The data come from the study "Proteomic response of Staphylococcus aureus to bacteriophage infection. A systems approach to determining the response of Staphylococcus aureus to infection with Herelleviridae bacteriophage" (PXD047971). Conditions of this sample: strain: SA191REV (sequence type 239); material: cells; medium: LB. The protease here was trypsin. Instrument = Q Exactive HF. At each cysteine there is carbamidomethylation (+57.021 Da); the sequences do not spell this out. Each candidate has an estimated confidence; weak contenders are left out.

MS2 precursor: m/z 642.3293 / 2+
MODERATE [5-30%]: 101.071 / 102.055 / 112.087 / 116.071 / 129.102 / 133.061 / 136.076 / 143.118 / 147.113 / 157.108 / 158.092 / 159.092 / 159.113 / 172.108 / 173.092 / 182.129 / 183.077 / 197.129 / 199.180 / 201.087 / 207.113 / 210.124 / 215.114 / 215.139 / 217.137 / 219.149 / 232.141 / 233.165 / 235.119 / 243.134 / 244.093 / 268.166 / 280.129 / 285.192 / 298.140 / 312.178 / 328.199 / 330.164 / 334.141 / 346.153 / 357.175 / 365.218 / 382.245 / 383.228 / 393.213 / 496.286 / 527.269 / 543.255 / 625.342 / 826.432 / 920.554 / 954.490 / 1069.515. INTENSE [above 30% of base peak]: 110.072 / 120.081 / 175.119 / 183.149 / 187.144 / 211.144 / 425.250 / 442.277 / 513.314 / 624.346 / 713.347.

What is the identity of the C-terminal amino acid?
Arginine, i.e. R.

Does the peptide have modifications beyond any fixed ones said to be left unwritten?
None to report.

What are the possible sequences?
TLDQLWSQHR [very high, 99%]

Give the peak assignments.
* 101.071 = imm(Q)
* 110.072 = imm(H)
* 112.087 = imm(R-NH3)
* 157.108 = y1-H2O
* 158.092 = y1-NH3
* 159.092 = imm(W)
* 175.119 = y1
* 187.144 = a2
* 197.129 = b2-H2O
* 215.139 = b2
* 312.178 = y2
* 330.164 = b3
* 357.175 = y5²⁺
* 527.269 = y4
* 543.255 = int(DQLW)
* 713.347 = y5
* 826.432 = y6
* 954.490 = y7
* 1069.515 = y8

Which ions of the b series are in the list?
b2 and b3.